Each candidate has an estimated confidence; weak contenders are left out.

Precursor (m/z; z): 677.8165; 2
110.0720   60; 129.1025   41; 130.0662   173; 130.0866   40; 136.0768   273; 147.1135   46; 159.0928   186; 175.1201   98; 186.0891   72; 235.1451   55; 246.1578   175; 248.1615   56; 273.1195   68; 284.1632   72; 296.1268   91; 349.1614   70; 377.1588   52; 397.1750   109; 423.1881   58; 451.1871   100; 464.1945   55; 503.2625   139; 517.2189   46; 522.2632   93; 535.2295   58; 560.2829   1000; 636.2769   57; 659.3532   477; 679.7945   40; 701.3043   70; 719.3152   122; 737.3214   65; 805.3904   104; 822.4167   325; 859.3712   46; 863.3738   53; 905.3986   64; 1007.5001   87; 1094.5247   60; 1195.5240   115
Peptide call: QGSLM[+15.9949]QMSLSEK (90%)
Modified residues: oxidation on M5
Molecular formula: C54H95N15O21S2
Share of listed intensity explained: 14%
Bonds covered: 4 of 11
Source protein: Ras-specific guanine nucleotide-releasing factor 1 (Rasgrf1, P27671)
Location: 464-475
Organism: Mus musculus
Precursor neutral mass: 1353.618 Da
Ion assignments: y1-H2O = 129.1025, y1-NH3 = 130.0866, y1 = 147.1135, b2 = 186.0891, b3 = 273.1195, y7-NH3 = 805.3904, y7 = 822.4167

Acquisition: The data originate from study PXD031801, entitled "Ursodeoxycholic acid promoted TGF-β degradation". Origin (species): Mus musculus. Immunoprecipitates run into SDS-PAGE separation gel, excised, in-gel trypsin digestion; nano reverse-phase C18 capillary LC (acetonitrile/formic acid gradient), ESI, Orbitrap Fusion Lumos / Q Exactive tandem MS. Digested with trypsin. Instrument: Orbitrap Fusion Lumos; fragmentation: HCD.